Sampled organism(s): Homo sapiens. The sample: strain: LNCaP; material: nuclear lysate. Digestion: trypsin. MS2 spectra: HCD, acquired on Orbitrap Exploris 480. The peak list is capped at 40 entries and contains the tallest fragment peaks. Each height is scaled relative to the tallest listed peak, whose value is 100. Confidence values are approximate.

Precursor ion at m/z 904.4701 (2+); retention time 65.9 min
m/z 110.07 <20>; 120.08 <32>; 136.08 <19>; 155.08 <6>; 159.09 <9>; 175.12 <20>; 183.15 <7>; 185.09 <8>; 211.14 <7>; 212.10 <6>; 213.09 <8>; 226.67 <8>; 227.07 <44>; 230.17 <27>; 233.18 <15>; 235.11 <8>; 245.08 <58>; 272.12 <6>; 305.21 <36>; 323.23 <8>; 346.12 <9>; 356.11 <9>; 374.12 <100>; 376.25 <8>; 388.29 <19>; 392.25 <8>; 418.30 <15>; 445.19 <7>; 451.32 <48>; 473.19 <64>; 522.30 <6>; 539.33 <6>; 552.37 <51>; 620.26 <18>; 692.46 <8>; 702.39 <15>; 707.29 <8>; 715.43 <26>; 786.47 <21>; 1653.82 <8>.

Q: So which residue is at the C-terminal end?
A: K (lysine).

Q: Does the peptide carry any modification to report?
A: Yes, the peptide is modified: acetylation on the N-terminus and a TMTpro tag on K13.

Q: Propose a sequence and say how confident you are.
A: (ac)-SDEVFSTTLAYTK(tmtpro) (confidence 99%)

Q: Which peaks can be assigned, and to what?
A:
F immonium 120.08
Y immonium 136.08
b2-H2O 227.07
internal-FS 235.11
b2 245.08
cleaved tag 305.21
a3 346.12
b3-H2O 356.11
b3 374.12
a4 445.19
y1 451.32
b4 473.19
y2 552.37
b5 620.26
b6 707.29
y3 715.43
y4 786.47